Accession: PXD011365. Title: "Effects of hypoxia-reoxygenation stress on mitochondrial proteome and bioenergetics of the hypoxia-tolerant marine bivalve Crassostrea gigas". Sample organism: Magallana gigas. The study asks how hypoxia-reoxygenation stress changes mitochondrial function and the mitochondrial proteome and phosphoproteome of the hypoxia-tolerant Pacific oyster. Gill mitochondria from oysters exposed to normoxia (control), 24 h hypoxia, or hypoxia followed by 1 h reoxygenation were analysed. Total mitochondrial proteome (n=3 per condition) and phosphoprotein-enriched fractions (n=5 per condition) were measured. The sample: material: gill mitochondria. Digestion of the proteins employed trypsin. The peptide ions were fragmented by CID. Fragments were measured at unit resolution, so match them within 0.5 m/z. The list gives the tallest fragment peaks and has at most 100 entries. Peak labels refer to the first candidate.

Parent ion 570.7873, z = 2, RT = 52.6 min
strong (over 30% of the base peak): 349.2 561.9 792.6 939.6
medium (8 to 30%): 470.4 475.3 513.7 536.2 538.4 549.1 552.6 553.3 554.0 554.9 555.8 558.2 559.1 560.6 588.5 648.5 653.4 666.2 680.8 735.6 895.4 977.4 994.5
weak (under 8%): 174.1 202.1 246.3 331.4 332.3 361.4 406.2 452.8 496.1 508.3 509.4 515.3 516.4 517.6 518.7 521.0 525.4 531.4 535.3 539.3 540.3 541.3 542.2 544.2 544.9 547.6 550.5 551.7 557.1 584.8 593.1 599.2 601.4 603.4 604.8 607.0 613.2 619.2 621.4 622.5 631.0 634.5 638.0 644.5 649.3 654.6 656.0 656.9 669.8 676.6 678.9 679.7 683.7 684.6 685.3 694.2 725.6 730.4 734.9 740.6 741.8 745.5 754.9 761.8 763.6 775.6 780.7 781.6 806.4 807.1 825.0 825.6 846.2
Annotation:
246.3  y2 +VK
361.4  y3 +D
475.3  y4 +N
588.5  y5 +I
735.6  y6 +F
792.6  y7 +G
939.6  y8 +F
470.4  y8^2
513.7  y9^2 +S
202.1  b2 +NS
349.2  b3 +F
406.2  b4 +G
553.3  b5 +F
666.2  b6 +I
895.4  b8 +ND
994.5  b9 +V
535.3  b5-H2O
536.2  b5-NH3
648.5  b6-H2O
977.4  b9-NH3
174.1  a2
561.9  prec-H2O^2
Possible identities:
  NSFGFINDVK (confidence 99%)
Elemental formula: C52H77N13O16 | Precursor mass error: -0.9 ppm | Explained intensity: 54% | Bond coverage: 9 of 9 | Source protein: Methyltransferase FkbM domain-containing protein (A0A8W8JT30) | Observed mass: 1139.560 Da | Residues whose order the peaks leave open: none